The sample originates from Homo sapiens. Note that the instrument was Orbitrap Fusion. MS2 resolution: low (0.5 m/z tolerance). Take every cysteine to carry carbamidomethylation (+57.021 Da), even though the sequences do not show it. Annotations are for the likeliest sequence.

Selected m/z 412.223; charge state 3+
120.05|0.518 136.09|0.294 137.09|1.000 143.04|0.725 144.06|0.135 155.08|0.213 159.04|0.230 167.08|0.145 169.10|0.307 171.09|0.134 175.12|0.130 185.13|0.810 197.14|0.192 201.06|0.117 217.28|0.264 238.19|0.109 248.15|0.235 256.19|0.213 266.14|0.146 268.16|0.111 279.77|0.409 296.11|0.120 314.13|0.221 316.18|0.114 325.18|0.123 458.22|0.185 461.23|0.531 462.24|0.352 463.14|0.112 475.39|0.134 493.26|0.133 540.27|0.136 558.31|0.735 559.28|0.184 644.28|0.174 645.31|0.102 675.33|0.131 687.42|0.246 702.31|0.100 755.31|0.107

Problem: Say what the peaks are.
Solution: y1 185.13 | y2 314.13 | y3 461.23 | y4 558.31 | y4(2+) 279.77 | y6 702.31 | b2 266.14 | y1-H2O 167.08 | y4-H2O 540.27 | b2-H2O 248.15 | a2 238.19 | y2-H2O or b6(2+) 296.11 | imm(F) 120.05 | y4 M+1 559.28

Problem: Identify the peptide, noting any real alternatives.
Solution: K(+8)EPVAGSPFER(+10)
Chance of being right: 0.99
Competing matches: -

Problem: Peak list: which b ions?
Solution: b2.

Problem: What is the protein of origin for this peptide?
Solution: Hypermethylated in cancer 2 protein (HIC2, Q96JB3), residues 342 to 352.

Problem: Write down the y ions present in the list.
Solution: y1, y2, y3, y4 and y6.